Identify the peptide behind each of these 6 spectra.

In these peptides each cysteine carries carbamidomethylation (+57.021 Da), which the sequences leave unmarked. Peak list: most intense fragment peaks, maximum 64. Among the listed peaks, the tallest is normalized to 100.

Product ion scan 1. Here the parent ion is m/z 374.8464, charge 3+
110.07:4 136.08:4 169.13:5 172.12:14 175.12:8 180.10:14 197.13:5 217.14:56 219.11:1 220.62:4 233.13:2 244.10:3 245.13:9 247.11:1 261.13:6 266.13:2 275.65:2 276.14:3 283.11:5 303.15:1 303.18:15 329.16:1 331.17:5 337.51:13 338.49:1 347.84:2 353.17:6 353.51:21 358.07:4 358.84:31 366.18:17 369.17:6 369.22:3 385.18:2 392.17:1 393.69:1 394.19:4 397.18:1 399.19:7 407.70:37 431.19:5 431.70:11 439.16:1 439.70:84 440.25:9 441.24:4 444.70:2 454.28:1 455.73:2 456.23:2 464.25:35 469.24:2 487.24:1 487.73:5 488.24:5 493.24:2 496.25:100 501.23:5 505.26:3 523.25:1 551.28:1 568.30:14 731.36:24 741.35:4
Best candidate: MLM(ox)YQHQR
Match probability: 98%
Close rivals: none found
Mods: oxidation on M3 | Molecular formula: C47H75N15O13S2 | Error: +5.6 ppm | Bond coverage: 7 of 7 | Precursor neutral mass: 1121.517 Da
Labelled peaks:
110.07 4 imm(H)
136.08 4 imm(Y)
169.13 5 ?
172.12 14 ?
175.12 8 y(1)
180.10 14 ?
197.13 5 ?
217.14 56 a(2)
219.11 1 ?
220.62 4 y(3)(2+)
233.13 2 internal-LM(ox)-CO
244.10 3 ?
245.13 9 b(2)
247.11 1 ?
261.13 6 internal-LM(ox)
266.13 2 internal-QH
275.65 2 ?
276.14 3 y(4)-NH3(2+)
283.11 5 ?
303.15 1 ?
303.18 15 y(2)
329.16 1 ?
331.17 5 y(7)(3+)
337.51 13 ?
338.49 1 ?
347.84 2 ?
353.17 6 ?
353.51 21 parent-CH4SO(3+)
358.07 4 ?
358.84 31 ?
366.18 17 y(5)(2+)
369.17 6 parent-NH3(3+)
369.22 3 ?
385.18 2 ?
392.17 1 b(3)
393.69 1 ?
394.19 4 internal-QHQ
397.18 1 ?
399.19 7 ?
407.70 37 y(6)-CH4SO(2+)
431.19 5 y(6)-NH3(2+)
431.70 11 ?
439.16 1 internal-M(ox)YQ
439.70 84 y(6)(2+)
440.25 9 ?
441.24 4 ?
444.70 2 ?
454.28 1 ?
455.73 2 ?
456.23 2 ?
464.25 35 y(7)-CH4SO(2+)
469.24 2 ?
487.24 1 ?
487.73 5 y(7)-NH3(2+)
488.24 5 y(7)-NH3(2+)+i
493.24 2 ?
496.25 100 y(7)(2+)
501.23 5 ?
505.26 3 ?
523.25 1 ?
551.28 1 y(4)-NH3
568.30 14 y(4)
731.36 24 y(5)
741.35 4 ?

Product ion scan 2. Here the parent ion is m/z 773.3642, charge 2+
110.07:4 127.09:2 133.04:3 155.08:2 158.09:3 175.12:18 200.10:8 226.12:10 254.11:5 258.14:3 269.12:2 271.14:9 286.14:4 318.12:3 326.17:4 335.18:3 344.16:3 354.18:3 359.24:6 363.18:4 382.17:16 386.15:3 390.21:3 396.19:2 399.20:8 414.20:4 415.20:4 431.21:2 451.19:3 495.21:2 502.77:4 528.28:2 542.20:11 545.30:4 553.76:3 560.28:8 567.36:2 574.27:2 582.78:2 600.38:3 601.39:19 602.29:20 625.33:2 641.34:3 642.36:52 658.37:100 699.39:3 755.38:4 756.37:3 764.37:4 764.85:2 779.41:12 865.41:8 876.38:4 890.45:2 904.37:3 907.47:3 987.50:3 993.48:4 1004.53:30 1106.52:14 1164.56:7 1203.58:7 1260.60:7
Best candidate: (pyro)-QAAQCPQHPGEALR
Match probability: 99%
Close rivals: none found
Mods: cyclisation to pyroglutamate on the N-terminus | Molecular formula: C64H100N22O21S | Error: -1.0 ppm | Bond coverage: 9 of 13 | Precursor neutral mass: 1544.714 Da
Labelled peaks:
110.07 4 imm(H)
127.09 2 ?
133.04 3 imm(C(cam))
155.08 2 a(2)
158.09 3 y(1)-NH3
175.12 18 y(1)
200.10 8 internal-AQ
226.12 10 a(3)
254.11 5 b(3)
258.14 3 ?
269.12 2 ?
271.14 9 internal-AAQ
286.14 4 ?
318.12 3 ?
326.17 4 ?
335.18 3 ?
344.16 3 ?
354.18 3 a(4)
359.24 6 y(3)
363.18 4 internal-PQH
382.17 16 b(4)
386.15 3 internal-QCP
390.21 3 y(7)(2+)
396.19 2 ?
399.20 8 ?
414.20 4 ?
415.20 4 ?
431.21 2 ?
451.19 3 ?
495.21 2 ?
502.77 4 y(9)(2+)
528.28 2 ?
542.20 11 b(5)
545.30 4 y(5)
553.76 3 ?
560.28 8 ?
567.36 2 ?
574.27 2 y(10)-NH3(2+)
582.78 2 y(10)(2+)
600.38 3 ?
601.39 19 ?
602.29 20 ?
625.33 2 y(6)-NH3
641.34 3 ?
642.36 52 y(6)
658.37 100 ?
699.39 3 ?
755.38 4 ?
756.37 3 ?
764.37 4 parent-H2O(2+)
764.85 2 parent-NH3(2+)
779.41 12 y(7)
865.41 8 ?
876.38 4 a(8)
890.45 2 y(8)-NH3
904.37 3 b(8)
907.47 3 y(8)
987.50 3 y(9)-NH3
993.48 4 ?
1004.53 30 y(9)
1106.52 14 ?
1164.56 7 y(10)
1203.58 7 ?
1260.60 7 ?

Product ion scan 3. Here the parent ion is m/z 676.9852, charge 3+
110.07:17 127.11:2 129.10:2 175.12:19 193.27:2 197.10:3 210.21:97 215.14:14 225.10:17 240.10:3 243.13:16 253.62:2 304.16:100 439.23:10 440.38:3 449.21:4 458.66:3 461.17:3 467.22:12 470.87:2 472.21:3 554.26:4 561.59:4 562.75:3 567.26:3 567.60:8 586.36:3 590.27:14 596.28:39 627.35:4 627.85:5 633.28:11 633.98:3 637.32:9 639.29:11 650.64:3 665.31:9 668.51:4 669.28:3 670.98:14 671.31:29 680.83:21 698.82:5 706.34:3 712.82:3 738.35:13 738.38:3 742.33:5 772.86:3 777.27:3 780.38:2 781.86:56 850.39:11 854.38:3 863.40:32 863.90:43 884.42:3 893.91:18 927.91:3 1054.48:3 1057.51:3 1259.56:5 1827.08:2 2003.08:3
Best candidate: LESHSDSPAWSLSGRDER
Match probability: 90%
Close rivals: none found
Mods: none | Molecular formula: C84H129N27O32 | Error: +2.0 ppm | Bond coverage: 9 of 17 | Precursor neutral mass: 2027.934 Da
Labelled peaks:
110.07 17 imm(H)
127.11 2 ?
129.10 2 ?
175.12 19 y(1)
193.27 2 ?
197.10 3 internal-SH-CO
210.21 97 ?
215.14 14 a(2)
225.10 17 internal-SH
240.10 3 ?
243.13 16 b(2)
253.62 2 ?
304.16 100 y(2)
439.23 10 a(4)
440.38 3 ?
449.21 4 b(4)-H2O
458.66 3 ?
461.17 3 ?
467.22 12 b(4)
470.87 2 ?
472.21 3 ?
554.26 4 b(5)
561.59 4 ?
562.75 3 ?
567.26 3 y(15)(3+)
567.60 8 ?
586.36 3 ?
590.27 14 ?
596.28 39 y(16)(3+)
627.35 4 ?
627.85 5 ?
633.28 11 ?
633.98 3 ?
637.32 9 y(11)(2+)
639.29 11 y(17)(3+)
650.64 3 ?
665.31 9 ?
668.51 4 ?
669.28 3 b(6)
670.98 14 parent-H2O(3+)
671.31 29 parent-H2O(3+)+i
680.83 21 y(12)(2+)
698.82 5 ?
706.34 3 ?
712.82 3 ?
738.35 13 y(13)(2+)
738.38 3 ?
742.33 5 ?
772.86 3 y(14)-H2O(2+)
777.27 3 ?
780.38 2 ?
781.86 56 y(14)(2+)
850.39 11 y(15)(2+)
854.38 3 b(16)-H2O(2+)
863.40 32 b(16)(2+)
863.90 43 b(16)(2+)+i
884.42 3 ?
893.91 18 y(16)(2+)
927.91 3 b(17)(2+)
1054.48 3 ?
1057.51 3 ?
1259.56 5 ?
1827.08 2 ?
2003.08 3 ?

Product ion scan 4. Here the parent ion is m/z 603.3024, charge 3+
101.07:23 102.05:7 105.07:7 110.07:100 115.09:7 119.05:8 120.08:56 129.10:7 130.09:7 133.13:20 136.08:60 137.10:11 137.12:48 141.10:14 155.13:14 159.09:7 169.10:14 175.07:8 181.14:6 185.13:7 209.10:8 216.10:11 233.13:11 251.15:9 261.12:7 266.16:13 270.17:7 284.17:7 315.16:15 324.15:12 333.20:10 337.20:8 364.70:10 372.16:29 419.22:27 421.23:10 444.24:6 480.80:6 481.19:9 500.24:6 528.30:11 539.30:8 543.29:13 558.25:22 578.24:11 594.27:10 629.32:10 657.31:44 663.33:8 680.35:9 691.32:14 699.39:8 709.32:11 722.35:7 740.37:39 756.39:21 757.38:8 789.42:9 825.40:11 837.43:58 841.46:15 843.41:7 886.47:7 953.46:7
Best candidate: YAHWVVSQPPDMHLK
Match probability: 98%
Close rivals: none found
Mods: none | Molecular formula: C84H122N22O21S | Error: -1.2 ppm | Bond coverage: 8 of 14 | Precursor neutral mass: 1806.885 Da
Labelled peaks:
101.07 23 imm(Q)
102.05 7 ?
105.07 7 ?
110.07 100 imm(H)
115.09 7 ?
119.05 8 ?
120.08 56 ?
129.10 7 y(1)-H2O
130.09 7 y(1)-NH3
133.13 20 ?
136.08 60 imm(Y)
137.10 11 ?
137.12 48 ?
141.10 14 ?
155.13 14 ?
159.09 7 imm(W)
169.10 14 ?
175.07 8 ?
181.14 6 ?
185.13 7 ?
209.10 8 internal-AH
216.10 11 internal-SQ
233.13 11 ?
251.15 9 internal-HL
261.12 7 ?
266.16 13 ?
270.17 7 ?
284.17 7 ?
315.16 15 internal-VSQ
324.15 12 internal-HW
333.20 10 ?
337.20 8 ?
364.70 10 ?
372.16 29 b(3)
419.22 27 y(7)(2+)
421.23 10 ?
444.24 6 ?
480.80 6 ?
481.19 9 internal-PDMH
500.24 6 ?
528.30 11 y(4)
539.30 8 ?
543.29 13 ?
558.25 22 b(4)
578.24 11 internal-PPDMH
594.27 10 internal-PDMHL
629.32 10 a(5)
657.31 44 b(5)
663.33 8 ?
680.35 9 ?
691.32 14 internal-PPDMHL
699.39 8 ?
709.32 11 ?
722.35 7 ?
740.37 39 y(6)
756.39 21 b(6)
757.38 8 ?
789.42 9 ?
825.40 11 b(7)-H2O
837.43 58 y(7)
841.46 15 ?
843.41 7 b(7)
886.47 7 ?
953.46 7 b(8)-H2O

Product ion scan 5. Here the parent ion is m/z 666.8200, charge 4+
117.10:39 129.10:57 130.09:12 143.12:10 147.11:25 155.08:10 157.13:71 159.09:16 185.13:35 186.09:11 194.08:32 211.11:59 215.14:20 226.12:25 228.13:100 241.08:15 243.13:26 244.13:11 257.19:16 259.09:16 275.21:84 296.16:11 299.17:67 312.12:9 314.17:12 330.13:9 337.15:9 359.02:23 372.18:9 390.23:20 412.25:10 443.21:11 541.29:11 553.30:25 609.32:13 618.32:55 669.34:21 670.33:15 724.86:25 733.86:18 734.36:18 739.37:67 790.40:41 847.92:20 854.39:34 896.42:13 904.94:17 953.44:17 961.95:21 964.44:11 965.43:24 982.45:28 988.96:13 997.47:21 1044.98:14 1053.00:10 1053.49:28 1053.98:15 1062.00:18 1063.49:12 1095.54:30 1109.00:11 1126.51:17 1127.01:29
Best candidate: VQALEEANNDLENKIQDWYDKK picked at isotope +1
Match probability: 90%
Close rivals: none found
Mods: none | Molecular formula: C116H179N31O41 | Bond coverage: 19 of 21 | Precursor neutral mass: 2663.251 Da (M+1 peak)
Labelled peaks:
117.10 39 ?
129.10 57 y(1)-H2O
130.09 12 y(1)-NH3
143.12 10 ?
147.11 25 y(1)
155.08 10 ?
157.13 71 internal-AL-CO
159.09 16 imm(W)
185.13 35 internal-AL
186.09 11 internal-AN
194.08 32 ?
211.11 59 b(2)-NH3
215.14 20 internal-LE-CO
226.12 25 ?
228.13 100 b(2)
241.08 15 internal-EE-H2O
243.13 26 internal-LE
244.13 11 internal-DK
257.19 16 y(2)-H2O
259.09 16 internal-EE
275.21 84 y(2)
296.16 11 internal-ALE-H2O
299.17 67 b(3)
312.12 9 internal-EEA-H2O
314.17 12 internal-ALE
330.13 9 internal-EEA
337.15 9 ?
359.02 23 ?
372.18 9 internal-LEE
390.23 20 y(3)
412.25 10 b(4)
443.21 11 internal-ALEE
541.29 11 b(5)
553.30 25 y(4)
609.32 13 ?
618.32 55 ?
669.34 21 y(10)(2+)
670.33 15 b(6)
724.86 25 y(11)-H2O(2+)
733.86 18 y(11)(2+)
734.36 18 y(11)(2+)+i
739.37 67 y(5)
790.40 41 y(12)(2+)
847.92 20 y(13)(2+)
854.39 34 y(6)
896.42 13 y(14)-NH3(2+)
904.94 17 y(14)(2+)
953.44 17 y(15)-NH3(2+)
961.95 21 y(15)(2+)
964.44 11 y(7)-H2O
965.43 24 y(7)-NH3
982.45 28 y(7)
988.96 13 y(16)-NH3(2+)
997.47 21 y(16)(2+)
1044.98 14 ?
1053.00 10 y(17)-H2O(2+)
1053.49 28 y(17)-NH3(2+)
1053.98 15 ?
1062.00 18 y(17)(2+)
1063.49 12 ?
1095.54 30 y(8)
1109.00 11 ?
1126.51 17 y(18)(2+)
1127.01 29 y(18)(2+)+i

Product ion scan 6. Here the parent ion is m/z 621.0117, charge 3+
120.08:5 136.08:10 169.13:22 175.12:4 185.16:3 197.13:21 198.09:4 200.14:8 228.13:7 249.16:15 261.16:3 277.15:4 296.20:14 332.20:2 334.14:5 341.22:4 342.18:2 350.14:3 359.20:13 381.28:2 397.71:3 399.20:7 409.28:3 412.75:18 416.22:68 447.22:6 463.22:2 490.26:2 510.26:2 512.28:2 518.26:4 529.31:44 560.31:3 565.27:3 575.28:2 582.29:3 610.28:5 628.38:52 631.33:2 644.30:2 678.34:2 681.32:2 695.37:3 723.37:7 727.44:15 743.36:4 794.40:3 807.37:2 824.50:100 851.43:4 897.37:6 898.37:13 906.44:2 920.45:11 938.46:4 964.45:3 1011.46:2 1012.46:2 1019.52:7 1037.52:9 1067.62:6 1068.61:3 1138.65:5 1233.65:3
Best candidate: LYN(deam)AFLAGSVPVVLGPSR
Match probability: 99%
Close rivals: none found
Mods: deamidation on N3 | Molecular formula: C87H137N21O24 | Error: -0.7 ppm | Bond coverage: 14 of 17 | Precursor neutral mass: 1860.013 Da
Labelled peaks:
120.08 5 imm(F)
136.08 10 imm(Y)
169.13 22 internal-VP-CO
175.12 4 y(1)
185.16 3 ?
197.13 21 internal-VP
198.09 4 ?
200.14 8 ?
228.13 7 ?
249.16 15 a(2)
261.16 3 internal-FL
277.15 4 b(2)
296.20 14 internal-VPV
332.20 2 internal-AFL
334.14 5 internal-N(deam)AF
341.22 4 ?
342.18 2 y(3)-NH3
350.14 3 internal-YN(deam)A
359.20 13 y(3)
381.28 2 ?
397.71 3 ?
399.20 7 y(4)-NH3
409.28 3 internal-PVVL
412.75 18 y(8)(2+)
416.22 68 y(4)
447.22 6 internal-N(deam)AFL
463.22 2 b(4)
490.26 2 ?
510.26 2 ?
512.28 2 y(5)-NH3
518.26 4 ?
529.31 44 y(5)
560.31 3 ?
565.27 3 ?
575.28 2 ?
582.29 3 a(5)
610.28 5 b(5)
628.38 52 y(6)
631.33 2 ?
644.30 2 ?
678.34 2 ?
681.32 2 ?
695.37 3 ?
723.37 7 b(6)
727.44 15 y(7)
743.36 4 ?
794.40 3 b(7)
807.37 2 ?
824.50 100 y(8)
851.43 4 b(8)
897.37 6 ?
898.37 13 ?
906.44 2 ?
920.45 11 b(9)-H2O
938.46 4 b(9)
964.45 3 ?
1011.46 2 ?
1012.46 2 ?
1019.52 7 b(10)-H2O
1037.52 9 b(10)
1067.62 6 y(11)
1068.61 3 ?
1138.65 5 y(12)
1233.65 3 b(12)

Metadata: The sample comes from Homo sapiens. Proteolysis: trypsin. Fragmentation was carried out by HCD.